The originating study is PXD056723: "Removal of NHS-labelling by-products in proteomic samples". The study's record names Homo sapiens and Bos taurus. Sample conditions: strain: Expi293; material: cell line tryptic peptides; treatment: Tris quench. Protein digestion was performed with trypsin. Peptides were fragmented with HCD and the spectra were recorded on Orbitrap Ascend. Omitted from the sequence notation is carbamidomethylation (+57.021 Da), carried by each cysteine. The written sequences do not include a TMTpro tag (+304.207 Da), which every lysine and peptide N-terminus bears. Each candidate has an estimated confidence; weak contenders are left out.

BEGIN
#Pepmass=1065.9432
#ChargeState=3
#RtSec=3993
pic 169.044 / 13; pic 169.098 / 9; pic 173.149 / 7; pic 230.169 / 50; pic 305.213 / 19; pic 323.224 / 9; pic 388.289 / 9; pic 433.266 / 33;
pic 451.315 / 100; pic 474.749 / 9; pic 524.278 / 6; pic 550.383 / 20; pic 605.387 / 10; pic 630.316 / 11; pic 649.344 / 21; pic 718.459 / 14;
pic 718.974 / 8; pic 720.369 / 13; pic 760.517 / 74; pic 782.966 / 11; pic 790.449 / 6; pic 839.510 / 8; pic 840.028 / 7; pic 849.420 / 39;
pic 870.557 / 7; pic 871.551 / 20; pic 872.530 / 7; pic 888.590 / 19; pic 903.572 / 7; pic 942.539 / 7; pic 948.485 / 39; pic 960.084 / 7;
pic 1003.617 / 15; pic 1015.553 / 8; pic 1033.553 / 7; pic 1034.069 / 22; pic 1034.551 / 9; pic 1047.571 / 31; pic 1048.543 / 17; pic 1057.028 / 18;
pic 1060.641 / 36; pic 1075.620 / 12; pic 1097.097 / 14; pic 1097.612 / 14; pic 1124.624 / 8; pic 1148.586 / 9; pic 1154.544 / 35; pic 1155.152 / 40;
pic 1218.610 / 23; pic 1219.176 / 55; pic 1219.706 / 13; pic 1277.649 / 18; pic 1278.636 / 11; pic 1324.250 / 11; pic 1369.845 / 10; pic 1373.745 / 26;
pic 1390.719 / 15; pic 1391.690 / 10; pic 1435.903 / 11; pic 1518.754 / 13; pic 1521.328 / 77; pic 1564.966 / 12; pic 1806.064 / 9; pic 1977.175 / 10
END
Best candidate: QSEAEVVTEIQLEKDQPLVK (confident, 99%)
Modifications: only the fixed ones
Monoisotopic mass: 3194.8220 Da
Intensity explained: 49%
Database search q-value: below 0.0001
Residues whose order the peaks leave open: S2-E3, P17-L18
Annotation: 451.315 (y1) | 550.383 (y2) | 760.517 (y4) | 888.590 (y5) | 1003.617 (y6) | 1435.903 (y7) | 718.459 (y7 2+) | 1564.966 (y8) | 782.966 (y8 2+) | 839.510 (y9 2+) | 1806.064 (y10) | 960.084 (y11 2+) | 433.266 (b1) | 649.344 (b3) | 720.369 (b4) | 849.420 (b5) | 948.485 (b6) | 1047.571 (b7) | 1148.586 (b8) | 1277.649 (b9) | 1390.719 (b10) | 1518.754 (b11) | 1097.097 (b14 2+) | 871.551 (y5-NH3) | 1373.745 (y19-NH3 2+) | 305.213 (cleaved tag)